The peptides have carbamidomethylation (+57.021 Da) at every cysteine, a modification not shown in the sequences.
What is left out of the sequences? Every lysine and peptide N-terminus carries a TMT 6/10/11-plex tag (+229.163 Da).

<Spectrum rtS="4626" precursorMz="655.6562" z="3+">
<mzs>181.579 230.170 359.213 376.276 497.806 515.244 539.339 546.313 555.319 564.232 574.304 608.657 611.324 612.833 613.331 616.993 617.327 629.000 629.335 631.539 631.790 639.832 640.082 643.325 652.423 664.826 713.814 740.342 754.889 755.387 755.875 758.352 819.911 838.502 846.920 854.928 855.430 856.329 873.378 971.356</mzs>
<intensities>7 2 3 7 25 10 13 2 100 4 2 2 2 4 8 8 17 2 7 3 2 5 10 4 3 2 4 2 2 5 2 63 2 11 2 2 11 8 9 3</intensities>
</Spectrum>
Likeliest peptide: ETNS[+79.9663]DDRWLYK (95%); ET[+79.9663]NSDDRWLYK (5%)
Modifications: phosphorylation on S4
Calculated mass: 1963.9447 Da
Precursor error: +1.1 ppm
Bonds covered: 9 of 10
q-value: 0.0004
Source protein: Potassium channel domain-containing protein (PF3D7_1436100, Q8ILA3)
Measured neutral mass: 1963.947 Da
What each peak is (first sequence):
ion	m/z
y6^2	555.319
b5-H3PO4	758.352
y5^2	497.806
y2	539.339
y4	838.502
b7-H3PO4^2	515.244
b6-H3PO4	873.378
b5	856.329
y1	376.276
y7^2	612.833
b9^2	713.814
b7^2	564.232
b4-H3PO4	643.325
y3	652.423
b1	359.213
b6	971.356
tag ion	230.170
a3	546.313
y10-H3PO4^2	754.889
b9-H3PO4^2	664.826
b3	574.304

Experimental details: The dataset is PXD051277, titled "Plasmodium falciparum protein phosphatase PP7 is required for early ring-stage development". Sample organism: Plasmodium falciparum 3D7. Experimental condition: strain: 3D7 DiCre PP7-HA:loxP; material: schizonts (saponin-lysed parasite pellet); medium: RPMI 1640 with Albumax II in human erythrocytes; extract: SMOAC phosphopeptide enrichment, basic reversed-phase fractionation; tmt channels: vehicle (DMSO) vs rapamycin-induced PP7 disruption, 5 each; fraction: fraction 4. Digestion of the proteins employed trypsin. For these measurements the instrument was Orbitrap Eclipse and fragmentation was done by CID.